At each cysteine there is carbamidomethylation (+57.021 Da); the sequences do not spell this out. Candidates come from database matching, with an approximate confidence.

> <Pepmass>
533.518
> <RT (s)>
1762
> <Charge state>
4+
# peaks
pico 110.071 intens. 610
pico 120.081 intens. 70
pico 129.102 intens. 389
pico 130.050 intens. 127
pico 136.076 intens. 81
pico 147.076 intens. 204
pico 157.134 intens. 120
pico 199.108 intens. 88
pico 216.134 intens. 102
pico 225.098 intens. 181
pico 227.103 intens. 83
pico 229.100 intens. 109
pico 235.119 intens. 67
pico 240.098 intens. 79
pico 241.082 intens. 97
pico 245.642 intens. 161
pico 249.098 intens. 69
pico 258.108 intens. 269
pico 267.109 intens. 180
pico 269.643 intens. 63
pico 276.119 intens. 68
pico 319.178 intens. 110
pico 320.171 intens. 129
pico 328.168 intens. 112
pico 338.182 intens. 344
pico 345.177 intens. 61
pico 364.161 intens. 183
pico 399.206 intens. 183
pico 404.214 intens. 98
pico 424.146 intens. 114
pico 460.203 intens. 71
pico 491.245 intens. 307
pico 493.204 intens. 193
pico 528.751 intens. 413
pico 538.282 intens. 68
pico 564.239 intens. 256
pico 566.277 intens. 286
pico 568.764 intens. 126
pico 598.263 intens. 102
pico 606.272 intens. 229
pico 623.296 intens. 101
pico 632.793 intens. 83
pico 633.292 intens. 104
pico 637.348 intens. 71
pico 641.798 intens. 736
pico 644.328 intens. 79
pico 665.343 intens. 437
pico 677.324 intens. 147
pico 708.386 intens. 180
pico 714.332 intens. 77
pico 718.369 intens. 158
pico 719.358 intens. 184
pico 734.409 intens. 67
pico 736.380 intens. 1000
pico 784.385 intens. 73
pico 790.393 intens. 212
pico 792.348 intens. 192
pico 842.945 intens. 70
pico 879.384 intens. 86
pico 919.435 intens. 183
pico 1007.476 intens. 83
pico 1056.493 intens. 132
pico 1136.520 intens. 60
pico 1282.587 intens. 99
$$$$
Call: LSHPMVAIPEHEALDSKEQ
Chance of being right: 99%
Not ruled out: nothing close
Calculated mass: 2130.0416 Da | Matched intensity: 79% | Bond coverage: 14 of 18 | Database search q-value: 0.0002 | Taxon: Homo sapiens | Precursor neutral mass: 2130.043 Da
Fragment assignments:
b7 736.38
y11²⁺ 641.80
imm. H 110.07
b6 665.34
y9²⁺ 528.75
b3 338.18
y4 491.25
b5 566.28
y2-H2O 258.11
int PEHEA 564.24
y5 606.27
y7 790.39
y1 147.08
int PEHE 493.20
y6 719.36
int PEH 364.16
y8 919.44
int PMVA 399.21
int SH 225.10
int EH 267.11
a7 708.39
b7-H2O 718.37
int PEHEAL 677.32
y9 1056.49
b3-H2O 320.17
y1-NH3 130.05
int PMV 328.17
int PM 229.10
y11-H2O²⁺ iso1 633.29
int SK 216.13
y11 1282.59
y3 404.21
int PE-CO 199.11
int PE 227.10
y11-H2O²⁺ 632.79
a6 637.35
int DSKE 460.20
int EH-H2O 249.10
y2 276.12
b10²⁺ 538.28
int HP 235.12
int SKE 345.18

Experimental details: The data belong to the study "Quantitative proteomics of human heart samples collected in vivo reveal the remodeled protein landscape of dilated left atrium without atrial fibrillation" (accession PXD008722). This sample is of Homo sapiens origin. The enzyme used for digestion was trypsin. Instrument: Q Exactive, HCD.